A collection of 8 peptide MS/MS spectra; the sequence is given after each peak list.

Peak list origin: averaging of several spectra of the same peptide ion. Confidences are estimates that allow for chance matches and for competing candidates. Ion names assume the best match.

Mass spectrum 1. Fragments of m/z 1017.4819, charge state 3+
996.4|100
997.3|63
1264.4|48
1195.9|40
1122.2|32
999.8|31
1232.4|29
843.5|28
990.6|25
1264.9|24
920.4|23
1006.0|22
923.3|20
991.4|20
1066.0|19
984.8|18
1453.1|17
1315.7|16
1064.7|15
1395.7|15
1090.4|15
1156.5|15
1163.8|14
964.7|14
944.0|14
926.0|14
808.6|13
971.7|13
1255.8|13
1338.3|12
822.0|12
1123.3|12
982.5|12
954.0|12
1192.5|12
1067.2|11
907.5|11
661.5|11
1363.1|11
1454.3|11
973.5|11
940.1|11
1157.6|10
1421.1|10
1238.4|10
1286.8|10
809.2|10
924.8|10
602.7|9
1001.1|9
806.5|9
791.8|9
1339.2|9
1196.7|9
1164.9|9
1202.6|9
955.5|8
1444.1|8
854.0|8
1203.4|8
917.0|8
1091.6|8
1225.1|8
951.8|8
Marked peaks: 1264.4 [y23 2+], 1195.9 [y22 2+], 1122.2 [y21 2+], 920.4 [y8], 923.3 [b8], 1066.0 [b20 2+], 1064.7 [y20 2+], 1156.5 [y10], 971.7 [y18 2+], 1338.3 [b25 2+], 1157.6 [y10 13C], 1238.4 [b11], 806.5 [y7], 1225.1 [b23 2+]
First choice: GYGFVHFDSVESANAAIEHVNGM(ox)LLNDK (90%)

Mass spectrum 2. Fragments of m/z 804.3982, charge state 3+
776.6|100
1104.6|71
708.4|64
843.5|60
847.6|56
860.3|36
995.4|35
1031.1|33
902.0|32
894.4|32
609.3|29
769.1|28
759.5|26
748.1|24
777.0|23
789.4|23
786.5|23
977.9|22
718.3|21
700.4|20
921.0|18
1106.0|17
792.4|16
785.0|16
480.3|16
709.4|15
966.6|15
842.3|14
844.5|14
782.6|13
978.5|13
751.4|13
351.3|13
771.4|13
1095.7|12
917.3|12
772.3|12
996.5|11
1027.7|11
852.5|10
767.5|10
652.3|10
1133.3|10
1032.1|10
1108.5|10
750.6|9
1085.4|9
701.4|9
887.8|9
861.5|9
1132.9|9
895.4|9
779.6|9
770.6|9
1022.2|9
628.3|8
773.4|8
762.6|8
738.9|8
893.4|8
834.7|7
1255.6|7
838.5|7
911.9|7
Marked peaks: 776.6 [y15 2+], 1104.6 [b21 2+], 708.4 [y6], 843.5 [b17-H2O 2+ or b8-NH3], 847.6 [y17 2+], 860.3 [b8], 995.4 [y9], 1031.1 [b20 2+], 902.0 [b18 2+], 894.4 [y8], 609.3 [y5], 759.5 [b15 2+], 748.1 [y14 2+], 789.4 [b7], 977.9 [y19 2+], 718.3 [b6], 921.0 [y18 2+], 480.3 [y4], 709.4 [y6 13C], 966.6 [b19 2+], 842.3 [b8-H2O], 351.3 [y3], 771.4 [b7-H2O], 1095.7 [b21-H2O 2+], 917.3 [b9], 1027.7 [y20 2+], 852.5 [b17 2+], 652.3 [b13 2+], 1108.5 [y10], 750.6 [b15-H2O 2+], 1085.4 [b11], 895.4 [y8 13C], 1022.2 [b20-H2O 2+], 628.3 [y11 2+], 738.9 [y14-H2O 2+], 1255.6 [y11], 838.5 [y17-H2O 2+], 911.9 [y18-H2O 2+]
First choice: EEVVNFAAGPAAM(ox)ITSVVEEFGK (99%)

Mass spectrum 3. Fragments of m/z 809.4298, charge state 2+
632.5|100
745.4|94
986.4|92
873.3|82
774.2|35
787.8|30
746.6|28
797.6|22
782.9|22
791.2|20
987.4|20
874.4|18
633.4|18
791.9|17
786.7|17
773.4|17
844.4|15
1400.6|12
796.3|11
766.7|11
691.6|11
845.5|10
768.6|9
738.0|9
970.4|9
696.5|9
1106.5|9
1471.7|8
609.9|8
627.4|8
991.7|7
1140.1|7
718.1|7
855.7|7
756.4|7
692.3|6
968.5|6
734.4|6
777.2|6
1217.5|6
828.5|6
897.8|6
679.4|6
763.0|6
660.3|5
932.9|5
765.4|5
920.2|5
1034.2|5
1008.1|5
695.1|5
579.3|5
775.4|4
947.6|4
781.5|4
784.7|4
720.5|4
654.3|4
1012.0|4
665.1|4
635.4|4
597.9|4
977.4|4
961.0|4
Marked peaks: 632.5 [y6], 745.4 [y7], 986.4 [b9], 873.3 [b8], 774.2 [b7], 746.6 [y7 13C], 987.4 [b9 13C], 874.4 [b8 13C], 633.4 [y6 13C], 844.4 [y8], 1400.6 [b13], 845.5 [y8 13C], 1106.5 [y10], 1471.7 [b14], 968.5 [b9-H2O], 1217.5 [y11-H2O]
First choice: E(pyro)ALSEDFVLPFGLAK (99%)

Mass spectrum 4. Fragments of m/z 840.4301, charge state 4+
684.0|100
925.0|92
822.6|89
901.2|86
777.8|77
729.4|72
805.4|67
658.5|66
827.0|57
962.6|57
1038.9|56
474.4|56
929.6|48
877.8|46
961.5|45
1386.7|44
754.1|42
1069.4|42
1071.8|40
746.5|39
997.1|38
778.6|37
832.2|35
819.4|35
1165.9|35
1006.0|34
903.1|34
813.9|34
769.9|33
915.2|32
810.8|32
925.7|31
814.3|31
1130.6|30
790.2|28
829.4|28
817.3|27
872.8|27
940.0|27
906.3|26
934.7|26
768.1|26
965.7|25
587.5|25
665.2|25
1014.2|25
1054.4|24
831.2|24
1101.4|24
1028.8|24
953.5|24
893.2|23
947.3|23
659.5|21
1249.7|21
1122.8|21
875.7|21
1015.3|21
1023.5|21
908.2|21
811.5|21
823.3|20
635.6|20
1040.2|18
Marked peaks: 729.4 [y7], 805.4 [y17 2+], 658.5 [y6], 474.4 [y4], 929.6 [y9], 961.5 [b18 2+], 1386.7 [b28 2+], 1165.9 [b23 2+], 915.2 [y19 2+ or y28 3+], 1130.6 [b22 2+ or b10-H2O], 906.3 [y19-H2O 2+], 965.7 [y20 2+], 587.5 [y5], 1028.8 [y10 or y22-H2O 2+], 659.5 [y6 13C]
First choice: EIM(ox)LNFEPGTHGSTYGGNPLGAAVSIAALEVVK (90%)

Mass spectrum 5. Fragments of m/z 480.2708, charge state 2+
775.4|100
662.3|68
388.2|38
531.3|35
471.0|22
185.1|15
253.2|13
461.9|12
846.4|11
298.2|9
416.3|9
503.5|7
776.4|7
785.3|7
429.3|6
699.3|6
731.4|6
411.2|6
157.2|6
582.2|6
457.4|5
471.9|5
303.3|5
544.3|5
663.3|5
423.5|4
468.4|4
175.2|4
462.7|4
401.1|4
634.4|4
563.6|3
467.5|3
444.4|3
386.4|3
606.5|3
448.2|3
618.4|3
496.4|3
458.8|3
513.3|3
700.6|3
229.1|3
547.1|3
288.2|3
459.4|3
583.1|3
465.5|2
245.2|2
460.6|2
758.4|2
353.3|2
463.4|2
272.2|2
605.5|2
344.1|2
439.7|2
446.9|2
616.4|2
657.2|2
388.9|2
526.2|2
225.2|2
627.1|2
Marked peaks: 775.4 [y6], 662.3 [y5], 388.2 [y6 2+], 531.3 [y4], 471.0 [precursor-H2O 2+], 185.1 [b2], 846.4 [y7], 298.2 [b3], 416.3 [y3], 776.4 [y6 13C], 429.3 [b4], 411.2 [b4-H2O], 303.3 [y2], 544.3 [b5], 663.3 [y5 13C], 175.2 [y1], 513.3 [y4-H2O], 758.4 [y6-NH3], 526.2 [b5-H2O]
First choice: IAIMDLQR (99%)

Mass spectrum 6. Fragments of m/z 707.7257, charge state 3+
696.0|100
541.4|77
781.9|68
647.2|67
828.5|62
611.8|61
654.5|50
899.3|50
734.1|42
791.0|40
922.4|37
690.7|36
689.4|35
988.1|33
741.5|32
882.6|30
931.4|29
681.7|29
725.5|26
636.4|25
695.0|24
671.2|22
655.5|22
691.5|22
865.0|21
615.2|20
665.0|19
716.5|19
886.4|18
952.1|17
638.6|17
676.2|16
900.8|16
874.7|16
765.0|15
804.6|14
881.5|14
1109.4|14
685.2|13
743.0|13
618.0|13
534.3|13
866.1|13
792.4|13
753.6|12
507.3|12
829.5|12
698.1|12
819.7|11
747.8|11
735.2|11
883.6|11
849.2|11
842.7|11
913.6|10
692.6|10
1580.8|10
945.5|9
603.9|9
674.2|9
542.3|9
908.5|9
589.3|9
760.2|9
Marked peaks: 541.4 [y5], 781.9 [b15-H2O 2+], 647.2 [b12 2+], 828.5 [y8], 611.8 [b11 2+], 654.5 [y6], 734.1 [b14 2+], 791.0 [b15 2+], 690.7 [b13 2+], 988.1 [b19 2+], 741.5 [y7], 931.4 [b18 2+ or y18 2+], 725.5 [b14-H2O 2+], 655.5 [y6 13C], 874.7 [y17 2+], 1109.4 [b10], 534.3 [b4], 507.3 [y10 2+], 829.5 [y8 13C], 1580.8 [b15], 542.3 [y5 13C], 908.5 [b8]
First choice: IFIC(cam)TSSVSNLASSIPALIK (99%)

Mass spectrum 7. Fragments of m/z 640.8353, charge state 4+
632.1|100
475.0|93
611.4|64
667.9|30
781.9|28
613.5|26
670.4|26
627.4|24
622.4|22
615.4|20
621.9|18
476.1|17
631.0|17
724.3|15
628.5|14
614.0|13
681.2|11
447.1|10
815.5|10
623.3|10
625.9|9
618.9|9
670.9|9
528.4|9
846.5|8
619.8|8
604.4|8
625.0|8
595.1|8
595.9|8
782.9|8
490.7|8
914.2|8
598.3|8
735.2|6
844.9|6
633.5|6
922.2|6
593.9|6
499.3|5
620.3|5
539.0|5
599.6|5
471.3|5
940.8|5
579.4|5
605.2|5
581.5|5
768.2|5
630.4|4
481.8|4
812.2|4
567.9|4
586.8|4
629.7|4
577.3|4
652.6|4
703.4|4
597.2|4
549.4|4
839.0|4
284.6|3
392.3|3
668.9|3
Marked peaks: 611.4 [y11 2+], 667.9 [y12 2+], 781.9 [y14 2+], 670.4 [b11 2+], 627.4 [y17 3+], 724.3 [y13 2+], 614.0 [b10 2+], 681.2 [b5], 846.5 [y15 2+], 471.3 [b3]
First choice: HWFPISTEDLLPNDVVSVLHNK (90%)

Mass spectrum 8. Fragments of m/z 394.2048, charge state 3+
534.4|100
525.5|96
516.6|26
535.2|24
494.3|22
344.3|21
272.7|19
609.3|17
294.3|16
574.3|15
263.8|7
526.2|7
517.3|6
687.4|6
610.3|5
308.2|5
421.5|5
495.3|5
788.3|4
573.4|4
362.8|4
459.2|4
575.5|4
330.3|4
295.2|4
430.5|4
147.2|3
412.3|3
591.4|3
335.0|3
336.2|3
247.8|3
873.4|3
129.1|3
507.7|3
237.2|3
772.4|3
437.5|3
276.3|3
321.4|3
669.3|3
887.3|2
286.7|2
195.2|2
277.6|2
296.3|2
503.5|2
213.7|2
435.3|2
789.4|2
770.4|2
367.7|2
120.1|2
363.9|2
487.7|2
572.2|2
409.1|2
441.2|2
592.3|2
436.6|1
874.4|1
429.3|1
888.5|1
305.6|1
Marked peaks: 534.4 [y9 2+], 525.5 [y9-H2O 2+], 494.3 [y4], 344.3 [b6 2+], 609.3 [y5], 294.3 [y2], 687.4 [b6], 610.3 [y5 13C], 308.2 [b3], 495.3 [y4 13C], 788.3 [b7], 147.2 [y1], 873.4 [y7], 129.1 [y1-H2O], 772.4 [y6], 887.3 [b8], 286.7 [b5 2+], 789.4 [b7 13C], 120.1 [imm F], 572.2 [b5], 874.4 [y7 13C]
First choice: IGHTYDTVFK (99%)

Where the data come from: The sample analysed here came from Schizosaccharomyces pombe. Precursor fragmentation: CID. The fragment scans are low resolution (about ±0.5 m/z).